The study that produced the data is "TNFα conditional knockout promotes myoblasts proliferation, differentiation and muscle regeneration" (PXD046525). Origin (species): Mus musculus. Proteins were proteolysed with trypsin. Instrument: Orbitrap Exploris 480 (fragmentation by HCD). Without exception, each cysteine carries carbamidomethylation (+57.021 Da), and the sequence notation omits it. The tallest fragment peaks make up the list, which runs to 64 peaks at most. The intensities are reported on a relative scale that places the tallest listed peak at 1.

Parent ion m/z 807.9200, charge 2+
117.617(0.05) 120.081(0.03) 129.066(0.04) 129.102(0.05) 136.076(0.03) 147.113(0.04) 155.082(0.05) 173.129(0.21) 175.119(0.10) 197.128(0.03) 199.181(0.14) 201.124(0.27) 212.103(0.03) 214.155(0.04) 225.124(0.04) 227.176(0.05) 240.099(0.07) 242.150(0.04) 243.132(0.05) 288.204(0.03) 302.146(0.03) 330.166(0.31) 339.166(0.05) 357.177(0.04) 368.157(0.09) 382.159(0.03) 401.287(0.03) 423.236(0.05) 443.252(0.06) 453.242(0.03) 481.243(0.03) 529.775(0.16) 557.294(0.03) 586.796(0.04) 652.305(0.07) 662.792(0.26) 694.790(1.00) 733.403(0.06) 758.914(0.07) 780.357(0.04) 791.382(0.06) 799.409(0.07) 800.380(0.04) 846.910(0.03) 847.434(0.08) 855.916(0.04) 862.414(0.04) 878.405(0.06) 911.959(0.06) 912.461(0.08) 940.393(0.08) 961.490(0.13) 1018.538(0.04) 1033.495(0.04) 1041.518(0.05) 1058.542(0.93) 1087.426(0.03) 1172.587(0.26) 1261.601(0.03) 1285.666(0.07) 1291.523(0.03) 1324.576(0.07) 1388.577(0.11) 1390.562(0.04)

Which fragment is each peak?
175.119 y1, 288.204 y2, 401.287 y3, 733.403 y6, 961.490 y8, 1058.542 y9, 529.775 y9^2, 1172.587 y10, 586.796 y10^2, 1285.666 y11, 201.124 b2, 330.166 b3, 443.252 b4, 557.294 b5, 1041.518 y9-NH3, 173.129 a2, 799.409 parent-NH3^2, 212.103 internal-NP, 225.124 internal-LE-H2O, 243.132 internal-LE, 339.166 internal-ELN-H2O, 357.177 internal-ELN

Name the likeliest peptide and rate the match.
* SLELNPNNCTALLR (prob. 99%)
Apparently also in the isolation window: IIPGFM[Oxidation]CQGGDFTR [z=2] - 227.176 b2, 423.236 y3, 652.305 y6, 940.393 y8, 1087.426 y9, 1291.523 y11, 1388.577 y12